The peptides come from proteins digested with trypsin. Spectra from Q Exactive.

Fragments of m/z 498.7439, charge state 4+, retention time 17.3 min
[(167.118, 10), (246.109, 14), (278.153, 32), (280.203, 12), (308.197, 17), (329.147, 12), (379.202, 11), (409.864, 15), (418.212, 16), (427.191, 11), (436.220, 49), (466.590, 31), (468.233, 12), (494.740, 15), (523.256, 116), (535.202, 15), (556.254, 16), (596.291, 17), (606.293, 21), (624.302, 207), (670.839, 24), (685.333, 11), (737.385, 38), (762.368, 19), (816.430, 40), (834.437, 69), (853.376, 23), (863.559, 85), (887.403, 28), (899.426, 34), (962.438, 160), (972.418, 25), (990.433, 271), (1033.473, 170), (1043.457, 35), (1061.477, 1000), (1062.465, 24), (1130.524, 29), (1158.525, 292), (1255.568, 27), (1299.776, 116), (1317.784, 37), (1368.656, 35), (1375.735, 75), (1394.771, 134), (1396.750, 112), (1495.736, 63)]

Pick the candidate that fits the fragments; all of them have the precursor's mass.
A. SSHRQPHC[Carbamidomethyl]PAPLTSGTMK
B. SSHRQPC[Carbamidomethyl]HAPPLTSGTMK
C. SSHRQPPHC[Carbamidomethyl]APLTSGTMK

Best fit: B
Matching b and y ions: 13 for A, 16 for B and 12 for C.

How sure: confident
Fragment ions:
  246.109 int TSG
  278.153 y2
  308.197 int PPL
  379.202 y3
  418.212 y4-H2O
  427.191 b7^2
  436.220 y4
  468.233 b4
  523.256 y5
  596.291 b5
  606.293 y6-H2O
  624.302 y6
  737.385 y7
  816.430 y8-H2O
  834.437 y8
  853.376 b7
  962.438 a8
  972.418 b8-H2O
  990.433 b8
  1033.473 a9
  1043.457 b9-H2O
  1061.477 b9
  1130.524 a10
  1158.525 b10
  1255.568 b11
  1368.656 b12